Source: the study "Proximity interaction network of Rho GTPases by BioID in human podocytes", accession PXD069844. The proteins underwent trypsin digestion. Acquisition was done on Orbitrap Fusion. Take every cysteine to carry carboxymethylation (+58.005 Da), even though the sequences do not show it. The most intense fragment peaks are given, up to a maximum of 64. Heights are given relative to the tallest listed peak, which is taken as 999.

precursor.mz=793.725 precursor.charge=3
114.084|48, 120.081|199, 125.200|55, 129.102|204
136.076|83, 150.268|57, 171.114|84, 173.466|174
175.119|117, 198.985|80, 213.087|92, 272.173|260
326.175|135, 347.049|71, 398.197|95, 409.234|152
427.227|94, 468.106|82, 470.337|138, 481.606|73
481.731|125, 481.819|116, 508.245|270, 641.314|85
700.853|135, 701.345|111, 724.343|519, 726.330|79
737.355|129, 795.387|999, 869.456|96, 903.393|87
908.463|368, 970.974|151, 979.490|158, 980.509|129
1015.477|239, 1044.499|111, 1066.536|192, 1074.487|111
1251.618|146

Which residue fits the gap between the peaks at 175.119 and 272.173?
gap=97.054; residue=proline (P); residue mass=97.053

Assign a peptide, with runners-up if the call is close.
1) LPDLSLDNM[Oxidation]IGQSAIAGEEHPR, confident

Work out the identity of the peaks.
{"795.387": "y7", "724.343": "y6", "908.463": "y8", "272.173": "y2", "1015.477": "b9", "1066.536": "y10", "979.490": "y9", "409.234": "y3", "970.974": "y18++", "1251.618": "y12", "326.175": "b3", "481.731": "y9-NH3++", "175.119": "y1", "398.197": "y7++", "213.087": "int PD", "171.114": "int IG"}